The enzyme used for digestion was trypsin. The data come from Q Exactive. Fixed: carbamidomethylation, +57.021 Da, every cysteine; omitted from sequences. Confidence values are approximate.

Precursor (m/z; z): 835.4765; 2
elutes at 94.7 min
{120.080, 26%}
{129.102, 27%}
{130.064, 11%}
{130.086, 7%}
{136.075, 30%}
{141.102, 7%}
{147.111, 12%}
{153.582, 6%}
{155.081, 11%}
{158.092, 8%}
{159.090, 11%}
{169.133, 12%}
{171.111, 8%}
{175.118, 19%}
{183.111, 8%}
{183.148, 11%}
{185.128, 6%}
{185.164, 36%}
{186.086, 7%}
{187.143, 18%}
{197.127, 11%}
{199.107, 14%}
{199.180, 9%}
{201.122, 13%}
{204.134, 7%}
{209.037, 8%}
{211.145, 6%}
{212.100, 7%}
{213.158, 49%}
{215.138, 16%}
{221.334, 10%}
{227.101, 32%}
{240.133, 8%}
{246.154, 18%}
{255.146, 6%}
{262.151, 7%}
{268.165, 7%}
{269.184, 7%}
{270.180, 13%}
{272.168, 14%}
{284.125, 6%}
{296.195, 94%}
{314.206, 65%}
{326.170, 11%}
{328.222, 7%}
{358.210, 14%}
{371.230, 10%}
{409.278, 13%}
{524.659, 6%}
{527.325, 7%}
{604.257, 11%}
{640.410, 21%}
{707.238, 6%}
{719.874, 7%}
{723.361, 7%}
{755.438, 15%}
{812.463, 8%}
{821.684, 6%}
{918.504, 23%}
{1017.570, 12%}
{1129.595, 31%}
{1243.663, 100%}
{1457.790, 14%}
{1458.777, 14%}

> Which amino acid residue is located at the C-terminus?
Arginine, written R.

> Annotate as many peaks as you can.
imm(Y)	136.075
y1-NH3	158.092
int. VP-CO	169.133
y1	175.118
int. VT-H2O	183.111
a2	185.164
int. TL-CO	187.143
int. VP	197.127
int. PE-CO	199.107
int. VT	201.122
b2	213.158
int. TL	215.138
int. PE	227.101
y2-NH3	255.146
int. IVG	270.180
y2	272.168
b3-H2O	296.195
b3	314.206
int. PEV	326.170
b4-H2O	409.278
y5	527.325
int. PEVYD	604.257
y6	640.410
y7	755.438
y8	918.504
y9	1017.570
y10-NH3	1129.595
y11	1243.663
y13	1457.790

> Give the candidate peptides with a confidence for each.
IVTLPEVYDIVGVPR (high, 99%)

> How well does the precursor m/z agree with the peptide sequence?
Error -4.0 ppm vs. calculated m/z 835.4798.

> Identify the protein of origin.
Phosphoenolpyruvate mutase (pepM, A0A0K2G853), residues 266 to 280.

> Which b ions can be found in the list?
b2 and b3.

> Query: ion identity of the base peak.
Peak at m/z 1243.663, assigned y11: the last 11 residues (PEVYDIVGVPR), charge 1+.